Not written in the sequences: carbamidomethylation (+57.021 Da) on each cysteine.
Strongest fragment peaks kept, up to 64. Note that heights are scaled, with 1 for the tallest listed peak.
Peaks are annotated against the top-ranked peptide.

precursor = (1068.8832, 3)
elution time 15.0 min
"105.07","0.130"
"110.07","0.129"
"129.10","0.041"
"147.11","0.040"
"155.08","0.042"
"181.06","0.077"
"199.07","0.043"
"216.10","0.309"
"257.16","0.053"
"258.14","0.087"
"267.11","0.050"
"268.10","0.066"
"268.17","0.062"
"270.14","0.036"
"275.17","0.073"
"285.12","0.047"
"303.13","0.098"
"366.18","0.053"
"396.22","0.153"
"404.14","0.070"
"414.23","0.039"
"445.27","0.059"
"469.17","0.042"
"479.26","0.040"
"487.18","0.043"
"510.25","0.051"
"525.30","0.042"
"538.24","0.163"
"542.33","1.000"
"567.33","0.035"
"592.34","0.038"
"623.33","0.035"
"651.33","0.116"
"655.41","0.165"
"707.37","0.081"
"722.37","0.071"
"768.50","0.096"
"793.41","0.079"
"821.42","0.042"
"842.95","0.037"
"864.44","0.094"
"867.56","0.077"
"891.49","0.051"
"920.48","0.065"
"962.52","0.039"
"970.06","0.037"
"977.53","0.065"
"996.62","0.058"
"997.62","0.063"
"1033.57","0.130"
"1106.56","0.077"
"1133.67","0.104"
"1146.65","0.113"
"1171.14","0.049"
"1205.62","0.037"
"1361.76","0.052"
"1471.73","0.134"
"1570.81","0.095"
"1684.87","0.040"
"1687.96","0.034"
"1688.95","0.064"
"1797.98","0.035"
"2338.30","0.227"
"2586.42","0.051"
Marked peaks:
H immonium: 110.07
y1-18: 129.10
y1: 147.11
PG internal: 155.08
b2-17: 199.07
b2: 216.10
y2-18: 257.16
y2-17: 258.14
HE internal: 267.11
LPG internal: 268.17
PTA internal: 270.14
y2: 275.17
b3-18: 285.12
b3: 303.13
EVH internal: 366.18
PGLQ internal: 396.22
SSND internal: 404.14
y4: 445.27
IEVH internal: 479.26
b5-17: 487.18
y5-17: 525.30
PTAMH internal: 538.24
y5: 542.33
y10^2: 567.33
PTAMHI internal: 651.33
y6: 655.41
y7: 768.50
y8: 867.56
y9: 996.62
y10: 1133.67
y12: 1361.76
y16: 1687.96
y22: 2338.30
y24: 2586.42
Match: SQSSNDTFPTAMHIAAAIEVHEVLLPGLQK (confidence 99%)
Theoretical neutral mass: 3203.6285 Da; Explained intensity: 65%; Precursor neutral mass: 3203.628 Da; Stretches of unproven order: S1-Q2, S4-D6, T7-F8, P9-I14, A15-I18, E19-V20, G27-L28

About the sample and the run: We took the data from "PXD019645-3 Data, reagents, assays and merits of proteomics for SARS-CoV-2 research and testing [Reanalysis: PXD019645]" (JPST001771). Cleaved with trypsin. These spectra were measured on Orbitrap Fusion Lumos.